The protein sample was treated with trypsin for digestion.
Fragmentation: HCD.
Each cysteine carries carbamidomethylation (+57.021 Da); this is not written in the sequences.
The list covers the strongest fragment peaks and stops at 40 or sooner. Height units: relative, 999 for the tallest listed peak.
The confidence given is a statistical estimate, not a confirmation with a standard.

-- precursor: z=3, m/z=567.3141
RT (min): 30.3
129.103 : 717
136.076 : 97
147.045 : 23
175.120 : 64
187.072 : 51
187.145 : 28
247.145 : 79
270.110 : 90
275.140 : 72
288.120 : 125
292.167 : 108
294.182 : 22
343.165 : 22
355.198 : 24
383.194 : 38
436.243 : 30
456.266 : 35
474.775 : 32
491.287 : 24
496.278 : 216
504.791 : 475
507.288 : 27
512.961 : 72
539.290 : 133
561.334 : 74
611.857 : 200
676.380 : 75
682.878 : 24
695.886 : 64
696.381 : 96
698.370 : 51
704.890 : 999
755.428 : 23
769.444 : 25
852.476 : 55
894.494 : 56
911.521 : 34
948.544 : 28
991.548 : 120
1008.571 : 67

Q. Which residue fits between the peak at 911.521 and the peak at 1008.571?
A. The difference is 97.050, which corresponds to proline (P), residue mass 97.053.

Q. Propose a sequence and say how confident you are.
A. {"YKGETLPPVGVNRNR": "99%"}

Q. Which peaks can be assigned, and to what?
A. Y immonium = 136.076, y1 = 175.120, GE internal = 187.072, GET-H2O internal = 270.110, b2-NH3 = 275.140, GET internal = 288.120, b2 = 292.167, PPV internal = 294.182, y8^2 = 456.266, y9-NH3^2 = 496.278, y9^2 = 504.791, y14^3 = 512.961, y10^2 = 561.334, y11^2 = 611.857, y12^2 = 676.380, y13-H2O^2 = 695.886, y13-NH3^2 = 696.381, y6-NH3 = 698.370, y13^2 = 704.890, y8-NH3 = 894.494, y8 = 911.521, y9-NH3 = 991.548, y9 = 1008.571